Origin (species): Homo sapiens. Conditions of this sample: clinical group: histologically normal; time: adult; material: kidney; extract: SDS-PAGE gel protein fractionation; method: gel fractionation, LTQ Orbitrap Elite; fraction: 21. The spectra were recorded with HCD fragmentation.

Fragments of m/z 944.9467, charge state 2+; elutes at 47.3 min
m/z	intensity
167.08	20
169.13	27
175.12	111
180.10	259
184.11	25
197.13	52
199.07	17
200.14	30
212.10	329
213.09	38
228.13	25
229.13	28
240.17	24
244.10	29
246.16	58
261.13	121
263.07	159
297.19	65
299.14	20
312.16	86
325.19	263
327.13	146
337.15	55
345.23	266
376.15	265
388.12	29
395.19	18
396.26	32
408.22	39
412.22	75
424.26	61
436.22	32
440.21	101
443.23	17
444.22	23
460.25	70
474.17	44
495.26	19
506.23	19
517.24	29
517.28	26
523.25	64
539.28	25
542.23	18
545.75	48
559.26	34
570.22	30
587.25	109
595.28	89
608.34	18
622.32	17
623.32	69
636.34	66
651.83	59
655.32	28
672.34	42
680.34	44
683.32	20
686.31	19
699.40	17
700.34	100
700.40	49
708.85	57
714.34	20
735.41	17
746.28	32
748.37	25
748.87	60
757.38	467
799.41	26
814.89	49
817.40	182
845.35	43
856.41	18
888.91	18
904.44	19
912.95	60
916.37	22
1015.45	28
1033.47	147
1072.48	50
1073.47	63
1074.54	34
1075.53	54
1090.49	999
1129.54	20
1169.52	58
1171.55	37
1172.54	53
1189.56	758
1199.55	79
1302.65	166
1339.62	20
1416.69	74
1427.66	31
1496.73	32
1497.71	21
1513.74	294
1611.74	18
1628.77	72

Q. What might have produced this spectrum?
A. IM[Oxidation]DPNIVGSEHYDVARG
Estimated probability: 0.99
Could also be: -

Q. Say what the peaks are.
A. 1090.49 is y10, 1189.56 is y11, 757.38 is y14²⁺, 212.10 is internal PN, 1513.74 is y14, 376.15 is b3, 325.19 is internal PNI, 817.40 is y7, 1302.65 is y12, 263.07 is internal M[Oxidation]D, 1033.47 is y9, 327.13 is internal DPN, 261.13 is b2, 587.25 is b5, 440.21 is internal DPNI, 700.34 is b6, 595.28 is y11²⁺, 312.16 is b3-CH4SO, 1416.69 is y13, 1628.77 is y15, 636.34 is b6-CH4SO, 523.25 is b5-CH4SO, 1073.47 is y10-NH3, 424.26 is internal PNIV, 748.87 is y14-NH3²⁺, 912.95 is p-CH4SO²⁺, 651.83 is y12²⁺, 708.85 is y13²⁺, 1172.54 is y11-NH3, 197.13 is b2-CH4SO, 814.89 is y15²⁺, 545.75 is y10²⁺, 474.17 is internal M[Oxidation]DPN, 680.34 is y6, 672.34 is a6, 213.09 is internal DP, 1171.55 is y11-H2O, 559.26 is a5, 1496.73 is y14-NH3, 570.22 is b5-NH3, 200.14 is internal NI-CO, 517.24 is y9²⁺, 1015.45 is y9-H2O, 799.41 is b7, 517.28 is y5, 748.37 is y14-H2O²⁺, 184.11 is internal PN-CO, 228.13 is internal NI, 1611.74 is y15-NH3, 735.41 is b7-CH4SO

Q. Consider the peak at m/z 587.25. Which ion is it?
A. That's b5 at m/z 587.25, in other words the first 5 residues (IMDPN), charge 1+.

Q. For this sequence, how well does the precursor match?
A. m/z (calc) = 944.9465; error = +0.2 ppm.